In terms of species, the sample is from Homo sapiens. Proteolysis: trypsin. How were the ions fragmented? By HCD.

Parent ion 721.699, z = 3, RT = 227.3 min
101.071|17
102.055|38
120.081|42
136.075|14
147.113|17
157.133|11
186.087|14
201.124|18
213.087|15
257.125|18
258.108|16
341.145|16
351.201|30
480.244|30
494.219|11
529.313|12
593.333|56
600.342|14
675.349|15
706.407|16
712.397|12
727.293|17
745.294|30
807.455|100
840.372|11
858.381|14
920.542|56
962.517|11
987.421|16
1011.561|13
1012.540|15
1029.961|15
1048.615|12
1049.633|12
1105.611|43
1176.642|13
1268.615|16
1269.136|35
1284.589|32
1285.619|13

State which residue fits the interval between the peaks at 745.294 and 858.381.
The spacing of 113.087 matches leucine or isoleucine (L/I), whose residue mass is 113.084.

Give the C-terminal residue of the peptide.
Lysine (K)

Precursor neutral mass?
By the relation M = (m/z − 1.00728) × 3, M is 2162.075 Da.

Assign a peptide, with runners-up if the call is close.
ETQEEAGIEAGQLTIIEGFK
Chance of being right: 0.99

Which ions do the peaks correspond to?
807.455 (y7) | 593.333 (y5) | 920.542 (y8) | 1105.611 (y10) | 120.081 (imm. F) | 102.055 (a1) | 480.244 (y4) | 351.201 (y3) | 745.294 (b7) | 257.125 (internal-AGQ) | 727.293 (b7-H2O) | 101.071 (imm. Q) | 147.113 (y1) | 341.145 (b3-H2O) | 706.407 (y6) | 258.108 (internal-QE) | 987.421 (b9) | 213.087 (b2-H2O) | 858.381 (b8) | 186.087 (internal-GQ) | 1176.642 (y11) | 1048.615 (y9) | 840.372 (b8-H2O)

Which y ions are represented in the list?
y1, y3, y4, y5, y6, y7, y8, y9, y10 and y11.